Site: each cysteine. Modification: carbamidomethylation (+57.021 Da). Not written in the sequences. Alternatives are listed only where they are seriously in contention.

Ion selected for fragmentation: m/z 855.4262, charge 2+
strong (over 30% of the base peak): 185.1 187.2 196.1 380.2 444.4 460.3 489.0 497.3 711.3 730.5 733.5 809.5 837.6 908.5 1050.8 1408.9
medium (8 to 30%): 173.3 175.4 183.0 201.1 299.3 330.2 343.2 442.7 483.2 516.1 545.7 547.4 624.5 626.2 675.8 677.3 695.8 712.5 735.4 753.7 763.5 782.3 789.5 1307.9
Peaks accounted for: 175.4 is y1, 809.5 is y8, 1050.8 is y10, 1307.9 is y13, 1408.9 is y14, 201.1 is b2, 343.2 is y4-NH3, 173.3 is a2
Peptide: SITTADAQISFNTAGGR (90%)
Chemical formula: C71H116N22O27
Monoisotopic mass: 1708.8380 Da
Mass error: -0.1 ppm
Protein: Maltose ABC transporter, periplasmic maltose-binding protein (DR_0561, Q9RWV4)
Protein positions: 303-319

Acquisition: Digestion of the proteins employed trypsin. Frag. method: HCD. Fragment tolerance: 0.5 m/z.